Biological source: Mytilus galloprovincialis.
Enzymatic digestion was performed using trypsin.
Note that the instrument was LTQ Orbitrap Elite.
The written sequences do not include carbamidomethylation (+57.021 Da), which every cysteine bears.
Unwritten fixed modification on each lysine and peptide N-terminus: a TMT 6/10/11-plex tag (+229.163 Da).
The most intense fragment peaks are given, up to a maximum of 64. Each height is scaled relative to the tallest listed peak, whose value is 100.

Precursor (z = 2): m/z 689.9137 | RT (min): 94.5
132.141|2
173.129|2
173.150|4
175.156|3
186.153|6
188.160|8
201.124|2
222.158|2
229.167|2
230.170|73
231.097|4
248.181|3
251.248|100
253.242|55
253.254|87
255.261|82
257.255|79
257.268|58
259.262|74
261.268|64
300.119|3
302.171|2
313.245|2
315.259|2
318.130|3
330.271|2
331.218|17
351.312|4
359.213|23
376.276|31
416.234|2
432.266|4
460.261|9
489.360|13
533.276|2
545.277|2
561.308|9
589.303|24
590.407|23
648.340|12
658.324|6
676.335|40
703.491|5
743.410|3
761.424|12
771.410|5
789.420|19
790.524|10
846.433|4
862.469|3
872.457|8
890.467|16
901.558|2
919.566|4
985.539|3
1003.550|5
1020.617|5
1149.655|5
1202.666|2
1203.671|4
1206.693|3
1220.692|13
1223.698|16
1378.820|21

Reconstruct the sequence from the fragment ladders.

The precursor ion at m/z 689.9137 carries charge 2+, so its neutral mass is 1377.813 Da.

y series | from C-terminus | start H2O + H+ (19.018):
y1 376.276: +357.258 = K(+229.16)
y2 489.360: +113.084 = L/I
y3 590.407: +101.047 = T
y4 703.491: +113.084 = L/I
y5 790.524: +87.033 = S
y6 919.566: +129.042 = E
y7 1020.617: +101.051 = T
Step from the last y ion to MH+: 358.20 = E with the terminal +229.16

b ions, from the N-terminus, starting at a proton (1.007):
b1 359.213: +358.206 = E with the terminal +229.16
b2 460.261: +101.048 = T
b3 589.303: +129.042 = E
b4 676.335: +87.032 = S
b5 789.420: +113.085 = L/I
b6 890.467: +101.047 = T
b7 1003.550: +113.083 = L/I
Going from the last b ion to the whole peptide (MH+ minus water): 357.26 = K(+229.16)

Result: ETESITLK, 1377.812 Da (calculated). Note that the steps do not separate L from I.

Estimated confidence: 99%
Fragment matches: 230.170 intact tag, 300.119 int(TES-18), 302.171 int(SIT), 318.130 int(TES), 331.218 a1, 359.213 b1, 376.276 y1, 432.266 a2, 460.261 b2, 489.360 y2, 561.308 a3, 589.303 b3, 590.407 y3, 648.340 a4, 658.324 b4-18, 676.335 b4, 703.491 y4, 761.424 a5, 771.410 b5-18, 789.420 b5, 790.524 y5, 862.469 a6, 872.457 b6-18, 890.467 b6, 901.558 y6-18, 919.566 y6, 985.539 b7-18, 1003.550 b7, 1020.617 y7, 1378.820 parent